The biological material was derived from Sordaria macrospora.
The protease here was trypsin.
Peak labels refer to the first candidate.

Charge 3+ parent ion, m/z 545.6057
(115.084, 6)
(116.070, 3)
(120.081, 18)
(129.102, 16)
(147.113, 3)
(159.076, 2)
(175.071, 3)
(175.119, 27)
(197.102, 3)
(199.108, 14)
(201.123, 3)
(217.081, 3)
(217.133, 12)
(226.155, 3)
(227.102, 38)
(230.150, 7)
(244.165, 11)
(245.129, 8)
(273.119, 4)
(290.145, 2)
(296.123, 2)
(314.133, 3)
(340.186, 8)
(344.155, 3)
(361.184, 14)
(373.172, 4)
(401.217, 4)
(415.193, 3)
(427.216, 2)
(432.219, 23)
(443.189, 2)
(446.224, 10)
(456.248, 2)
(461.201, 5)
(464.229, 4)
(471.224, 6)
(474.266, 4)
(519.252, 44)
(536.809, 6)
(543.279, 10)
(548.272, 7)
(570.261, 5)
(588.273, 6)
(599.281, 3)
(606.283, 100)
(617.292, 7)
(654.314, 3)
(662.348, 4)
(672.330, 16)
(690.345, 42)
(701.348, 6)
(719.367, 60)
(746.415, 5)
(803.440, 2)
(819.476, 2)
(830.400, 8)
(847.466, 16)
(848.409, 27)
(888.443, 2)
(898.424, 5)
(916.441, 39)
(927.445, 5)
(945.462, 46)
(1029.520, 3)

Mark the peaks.
120.081 → immonium F
159.076 → int(SA)
175.071 → int(SS)
175.119 → y1
199.108 → int(EP-CO)
201.123 → int(LS)
217.081 → int(SE)
217.133 → int(PF-CO)
227.102 → int(EP)
230.150 → b2
245.129 → int(PF)
273.119 → y2-NH3
290.145 → y2
296.123 → int(SEP-H2O)
314.133 → int(SEP)
340.186 → int(PEL)
344.155 → y3-NH3
361.184 → y3
415.193 → y4-NH3
427.216 → int(PELS)
432.219 → y4
446.224 → b4
461.201 → int(SEPF)
464.229 → y9-H2O++
471.224 → int(EPFP)
519.252 → y5
543.279 → b5
588.273 → y6-H2O
606.283 → y6
662.348 → a6
672.330 → b6-H2O
690.345 → b6
719.367 → y7
830.400 → y8-H2O
848.409 → y8
888.443 → a8
898.424 → b8-H2O
916.441 → b8
927.445 → y9-H2O
945.462 → y9
1029.520 → b9

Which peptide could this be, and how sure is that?
* TKSEPFPELSSAADR - 98%